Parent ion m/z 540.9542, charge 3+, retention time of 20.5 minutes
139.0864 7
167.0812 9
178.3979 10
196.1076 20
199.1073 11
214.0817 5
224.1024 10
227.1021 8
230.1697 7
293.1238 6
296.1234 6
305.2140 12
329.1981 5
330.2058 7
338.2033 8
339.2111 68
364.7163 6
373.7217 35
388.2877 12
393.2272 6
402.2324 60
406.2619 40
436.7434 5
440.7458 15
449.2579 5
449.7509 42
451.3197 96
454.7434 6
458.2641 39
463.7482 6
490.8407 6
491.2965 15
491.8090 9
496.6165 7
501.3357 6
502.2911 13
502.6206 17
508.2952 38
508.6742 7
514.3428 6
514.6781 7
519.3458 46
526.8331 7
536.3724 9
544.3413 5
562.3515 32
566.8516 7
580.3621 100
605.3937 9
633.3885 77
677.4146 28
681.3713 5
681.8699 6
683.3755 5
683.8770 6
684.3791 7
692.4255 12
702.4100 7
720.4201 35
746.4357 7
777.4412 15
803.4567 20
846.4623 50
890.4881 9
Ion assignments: [(451.3197, "y1 +K(tmtpro)"), (580.3621, "y2 +E"), (677.4146, "y3 +P"), (339.2111, "y3++"), (406.2619, "b1 +(tmtpro)-T"), (519.3458, "b2 +L"), (633.3885, "b3 +N"), (720.4201, "b4 +S"), (777.4412, "b5 +G"), (562.3515, "y2-H2O"), (330.2058, "y3-H2O++"), (746.4357, "y4-H3PO4"), (373.7217, "y4-H3PO4++"), (803.4567, "y5-H3PO4"), (402.2324, "y5-H3PO4++"), (890.4881, "y6-H3PO4"), (501.3357, "b2-H2O"), (702.4100, "b4-H2O"), (846.4623, "b6-H3PO4"), (605.3937, "a3"), (692.4255, "a4"), (508.2952, "p-H3PO4+++"), (199.1073, "int. PE-CO"), (227.1021, "int. PE"), (305.2140, "intact tag")]
First choice: (tmtpro)-TLNSGS(ph)PEK(tmtpro) (99%)
Modified residues: a TMTpro tag on the N-terminus, phosphorylation on S6 and a TMTpro tag on K9 | Molecular formula: C54[13C]14H116N13[15N]4O25P | Error: -0.6 ppm | Bond coverage: 8 of 8 | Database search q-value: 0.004 | Taxon: Homo sapiens | Measured neutral mass: 1619.841 Da | Residues whose order the peaks leave open: none

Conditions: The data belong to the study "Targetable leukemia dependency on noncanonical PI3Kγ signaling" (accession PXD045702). The sample was obtained from Homo sapiens. The study examines the dependency of acute leukemia cells on noncanonical PI3Kγ signaling, including PAK1 as a substrate, and the effects of the PI3Kγ inhibitor eganelisib. These runs are two injections of one TMTpro-18plex multiplexed phosphopeptide-enriched sample, so the conditions are mixed within each run. Sample conditions: extract: phosphopeptide enrichment (Fe-NTA). The peptides result from digestion with trypsin. Tandem mass spectra were obtained on Orbitrap Fusion Lumos by means of HCD fragmentation.